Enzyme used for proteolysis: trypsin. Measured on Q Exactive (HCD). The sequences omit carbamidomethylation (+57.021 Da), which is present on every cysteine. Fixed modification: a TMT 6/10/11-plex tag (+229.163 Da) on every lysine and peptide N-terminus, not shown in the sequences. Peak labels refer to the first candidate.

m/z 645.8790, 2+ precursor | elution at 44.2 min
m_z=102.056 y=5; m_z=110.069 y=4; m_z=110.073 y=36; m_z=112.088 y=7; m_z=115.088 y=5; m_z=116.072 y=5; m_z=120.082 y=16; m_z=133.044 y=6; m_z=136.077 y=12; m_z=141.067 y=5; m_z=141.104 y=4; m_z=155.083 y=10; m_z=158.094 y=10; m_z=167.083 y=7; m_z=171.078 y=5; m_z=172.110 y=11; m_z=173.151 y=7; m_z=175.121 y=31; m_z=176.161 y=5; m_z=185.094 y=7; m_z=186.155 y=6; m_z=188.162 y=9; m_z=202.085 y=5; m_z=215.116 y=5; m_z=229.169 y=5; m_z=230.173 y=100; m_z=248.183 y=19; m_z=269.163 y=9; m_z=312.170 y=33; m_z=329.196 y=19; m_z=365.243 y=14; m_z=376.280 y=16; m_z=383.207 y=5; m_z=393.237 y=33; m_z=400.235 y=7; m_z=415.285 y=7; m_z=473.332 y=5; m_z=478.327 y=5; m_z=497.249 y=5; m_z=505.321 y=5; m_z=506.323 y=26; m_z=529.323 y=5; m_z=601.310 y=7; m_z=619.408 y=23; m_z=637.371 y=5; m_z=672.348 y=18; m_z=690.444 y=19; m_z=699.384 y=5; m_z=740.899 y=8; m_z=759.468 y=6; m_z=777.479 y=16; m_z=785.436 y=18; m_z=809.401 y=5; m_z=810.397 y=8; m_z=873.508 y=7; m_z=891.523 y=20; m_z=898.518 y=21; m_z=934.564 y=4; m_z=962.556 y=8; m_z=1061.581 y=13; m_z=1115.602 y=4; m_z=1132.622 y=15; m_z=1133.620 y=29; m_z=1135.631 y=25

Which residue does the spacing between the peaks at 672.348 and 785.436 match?
With a residue mass of 113.084, leucine or isoleucine (L/I) matches the gap of 113.088.

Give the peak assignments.
175.121 = y1 +R, 329.196 = y3 +PG, 400.235 = y4 +A, 601.310 = y6 +SN, 672.348 = y7 +A, 785.436 = y8 +L, 898.518 = y9 +L, 393.237 = b1 +Y, 506.323 = b2 +L, 619.408 = b3 +L, 690.444 = b4 +A, 777.479 = b5 +S, 891.523 = b6 +N, 962.556 = b7 +A, 158.094 = y1-NH3, 215.116 = y2-NH3, 312.170 = y3-NH3, 383.207 = y4-NH3, 497.249 = y5-NH3, 759.468 = b5-H2O, 873.508 = b6-H2O, 365.243 = a1, 478.327 = a2, 934.564 = a7, 637.371 = precursor-NH3++, 155.083 = int PG, 202.085 = int SN, 112.088 = imm. R-NH3, 136.077 = imm. Y, 230.173 = tag ion

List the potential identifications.
* YLLASNAPGR	99%

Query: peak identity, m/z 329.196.
The identity of the m/z 329.196 peak is y3: the last 3 residues (PGR), charge 1+.

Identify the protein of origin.
Collagen alpha-1(VII) chain (Col7a1, Q63870, Mus musculus), residues 1145 to 1154.

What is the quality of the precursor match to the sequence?
m/z calculated: 645.8720. Resulting error: +10.8 ppm.